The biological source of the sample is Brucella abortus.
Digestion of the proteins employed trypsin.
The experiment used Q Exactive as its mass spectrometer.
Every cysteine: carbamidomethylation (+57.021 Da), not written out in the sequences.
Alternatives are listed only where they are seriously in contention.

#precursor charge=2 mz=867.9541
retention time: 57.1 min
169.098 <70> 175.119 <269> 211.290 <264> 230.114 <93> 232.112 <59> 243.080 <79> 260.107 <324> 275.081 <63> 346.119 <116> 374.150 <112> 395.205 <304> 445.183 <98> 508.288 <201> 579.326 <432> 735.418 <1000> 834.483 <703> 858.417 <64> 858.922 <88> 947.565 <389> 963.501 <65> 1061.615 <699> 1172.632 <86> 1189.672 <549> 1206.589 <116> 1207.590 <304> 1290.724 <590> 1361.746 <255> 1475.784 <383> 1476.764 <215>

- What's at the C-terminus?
  It is arginine (R).

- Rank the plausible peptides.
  {"VCNATQNLVGVAIGYR": "very strong, 99%"}

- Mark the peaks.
  735.42 y7, 834.48 y8, 1061.62 y10, 1290.72 y12, 1189.67 y11, 579.33 y5, 947.57 y9, 1475.78 y14, 260.11 b2, 395.21 y3, 175.12 y1, 1361.75 y13, 508.29 y4, 346.12 internal CNA, 374.15 b3, 445.18 b4, 230.11 internal TQ, 1172.63 y11-NH3, 275.08 internal CN, 232.11 a2

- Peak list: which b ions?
  b2, b3 and b4.

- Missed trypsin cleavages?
  None present.

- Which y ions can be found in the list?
  y1, y3, y4, y5, y7, y8, y9, y10, y11, y12, y13 and y14.